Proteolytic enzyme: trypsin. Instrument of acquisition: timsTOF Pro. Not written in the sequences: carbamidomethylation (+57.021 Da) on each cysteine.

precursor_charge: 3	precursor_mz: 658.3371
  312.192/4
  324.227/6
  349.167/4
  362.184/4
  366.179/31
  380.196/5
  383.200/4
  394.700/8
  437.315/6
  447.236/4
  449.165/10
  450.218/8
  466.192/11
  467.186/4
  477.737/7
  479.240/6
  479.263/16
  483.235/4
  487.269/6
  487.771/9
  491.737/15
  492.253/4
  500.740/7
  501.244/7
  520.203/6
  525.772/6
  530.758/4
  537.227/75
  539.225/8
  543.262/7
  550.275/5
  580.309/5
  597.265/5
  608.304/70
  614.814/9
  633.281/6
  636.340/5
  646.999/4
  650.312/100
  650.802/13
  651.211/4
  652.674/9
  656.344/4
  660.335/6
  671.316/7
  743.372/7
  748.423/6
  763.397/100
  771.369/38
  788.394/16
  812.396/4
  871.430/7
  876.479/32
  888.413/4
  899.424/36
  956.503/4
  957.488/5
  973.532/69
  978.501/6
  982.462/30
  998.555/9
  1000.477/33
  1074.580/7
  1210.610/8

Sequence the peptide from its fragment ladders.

The 3+ precursor at m/z 658.3371 corresponds to a neutral mass of 1971.989 Da.

In the y series, reading runs from the C-terminus and begins at water plus a proton (19.018):
y ion 466.192: +447.174 = a stretch that the mass alone does not identify
y ion 537.227: +71.035 = A
y ion 650.312: +113.085 = L/I
y ion 763.397: +113.085 = L/I
y ion 876.479: +113.082 = L/I
y ion 973.532: +97.053 = P
y ion 1074.580: +101.048 = T
Interval from the last y ion to the full peptide (MH+): 898.42 = a stretch that the mass alone does not identify

The b ladder begins at 1.007 (a proton) and is read from the N-terminus:
b ion 366.179: +365.172 = a stretch that the mass alone does not identify
b ion 479.263: +113.084 = L/I
b ion 608.304: +129.041 = E
b ion 771.369: +163.065 = Y
b ion 899.424: +128.055 = Q
b ion 1000.477: +101.053 = T
b ion 1210.610: +210.133 = a gap that could be L/I + P

Reading, N- to C-terminus: [365.172]LEYQTPLLLA[447.174] (unresolved stretches are given as masses). Mass does not tell L from I, so L stands for either.

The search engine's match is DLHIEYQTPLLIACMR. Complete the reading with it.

DLH accounts for the 365.172 gap (calc. 365.170).
C(cam)MR accounts for the 447.174 gap (calc. 447.172).
Peptide mass: 1971.991 Da (calculated).

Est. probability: 0.99
Ion assignments: int. TPL at 312.192 | int. PLL at 324.227 | int. HIE-H2O at 362.184 | b3 at 366.179 | int. HIE at 380.196 | int. PLLI at 437.315 | y3-NH3 at 449.165 | b7^2 at 450.218 | y3 at 466.192 | b4 at 479.263 | y8^2 at 487.269 | b8-H2O^2 at 491.737 | b8^2 at 500.740 | b8^2+i at 501.244 | y4-NH3 at 520.203 | y4 at 537.227 | a5 at 580.309 | b5 at 608.304 | y5-NH3 at 633.281 | y5 at 650.312 | a6 at 743.372 | y6 at 763.397 | b6 at 771.369 | a7 at 871.430 | y7 at 876.479 | b7 at 899.424 | y8-NH3 at 956.503 | y8 at 973.532 | b8-H2O at 982.462 | b8 at 1000.477 | y9 at 1074.580 | b10 at 1210.610